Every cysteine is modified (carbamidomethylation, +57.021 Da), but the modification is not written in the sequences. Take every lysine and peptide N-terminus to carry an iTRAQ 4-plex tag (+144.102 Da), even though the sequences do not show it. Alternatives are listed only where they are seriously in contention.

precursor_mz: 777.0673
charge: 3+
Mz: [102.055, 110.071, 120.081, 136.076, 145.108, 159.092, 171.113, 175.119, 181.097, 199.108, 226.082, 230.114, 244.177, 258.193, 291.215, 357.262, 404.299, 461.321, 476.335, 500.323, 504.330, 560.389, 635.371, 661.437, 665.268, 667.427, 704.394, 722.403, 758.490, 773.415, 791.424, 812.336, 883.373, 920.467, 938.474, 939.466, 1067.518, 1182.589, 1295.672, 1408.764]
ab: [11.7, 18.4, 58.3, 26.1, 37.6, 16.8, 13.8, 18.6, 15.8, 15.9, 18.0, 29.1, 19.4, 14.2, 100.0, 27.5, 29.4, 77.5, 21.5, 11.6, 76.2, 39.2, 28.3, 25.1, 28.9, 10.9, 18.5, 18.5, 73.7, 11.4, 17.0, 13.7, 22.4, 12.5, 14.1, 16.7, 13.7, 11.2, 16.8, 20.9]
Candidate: VLFMSSEENQDFPTVGLK (99%)
PTMs: only the fixed ones | Chemical formula: C99[13C]6H165N23[15N]2O32S | Mass error: -4.9 ppm | Bond coverage: 13 of 17 | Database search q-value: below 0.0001 | Observed mass: 2328.180 Da | Residues the ladder does not order: S6-E7, N9-F12
Matched peaks: 291.22 is y1 +K | 404.30 is y2 +L | 461.32 is y3 +G | 560.39 is y4 +V | 661.44 is y5 +T | 758.49 is y6 +P | 244.18 is b1 +V | 357.26 is b2 +L | 504.33 is b3 +F | 635.37 is b4 +M | 722.40 is b5 +S | 938.47 is b7 +SE | 1067.52 is b8 +E | 704.39 is b5-H2O | 791.42 is b6-H2O | 920.47 is b7-H2O | 476.34 is a3 | 171.11 is int GL | 181.10 is int PT-H2O | 199.11 is int PT | 102.06 is Imm-E | 120.08 is Imm-F | 145.11 is tag ion

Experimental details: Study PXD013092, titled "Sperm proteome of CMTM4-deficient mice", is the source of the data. Source species: Mus musculus. The sample: material: sperm; itraq mix: Cmtm4 knockout and wild type. The digesting enzyme was trypsin. Instrument of acquisition: Q Exactive.